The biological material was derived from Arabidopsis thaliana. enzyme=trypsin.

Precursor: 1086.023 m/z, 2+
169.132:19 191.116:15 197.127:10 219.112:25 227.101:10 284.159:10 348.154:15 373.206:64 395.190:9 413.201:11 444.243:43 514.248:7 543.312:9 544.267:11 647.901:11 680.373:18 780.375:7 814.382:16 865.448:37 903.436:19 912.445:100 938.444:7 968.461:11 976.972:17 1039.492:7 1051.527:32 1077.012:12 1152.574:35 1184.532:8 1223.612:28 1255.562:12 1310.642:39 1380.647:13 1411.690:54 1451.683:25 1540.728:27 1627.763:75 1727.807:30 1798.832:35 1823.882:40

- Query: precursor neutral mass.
  The m/z less the proton mass (1.00728), all multiplied by 2, is 2170.031 Da.

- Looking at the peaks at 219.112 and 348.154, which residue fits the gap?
  The observed gap, 129.042, agrees with the residue mass of glutamate (E), 129.043.

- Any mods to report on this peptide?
  No modification to report.

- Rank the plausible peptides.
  {"FAEPVSETSATWGQHVAPEK": "99%"}

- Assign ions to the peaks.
  912.445,y17(2+)
1627.763,y15
373.206,y3
1411.690,y13
444.243,y4
1823.882,y17
1310.642,y12
865.448,y8
1152.574,y10
1798.832,b17
1051.527,y9
1727.807,b16
1223.612,y11
1540.728,y14
219.112,b2
169.132,internal-PV-CO
903.436,y17-H2O(2+)
680.373,y6
976.972,y18(2+)
814.382,y15(2+)
191.116,a2
348.154,b3
1077.012,precursor-H2O(2+)
413.201,internal-EPVS
968.461,y18-NH3(2+)
197.127,internal-PV
284.159,internal-PVS
227.101,internal-EP
543.312,y5
514.248,internal-PVSET

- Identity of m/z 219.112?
  The peak at m/z 219.112 belongs to b2, i.e. the first 2 residues (FA), charge 1+.

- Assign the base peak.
  m/z: 912.445 | Ion: y17(2+) | Description: the last 17 residues (PVSETSATWGQHVAPEK), charge 2+

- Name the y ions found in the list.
  y3, y4, y5, y6, y8, y9, y10, y11, y12, y13, y14, y15, y17 and y18.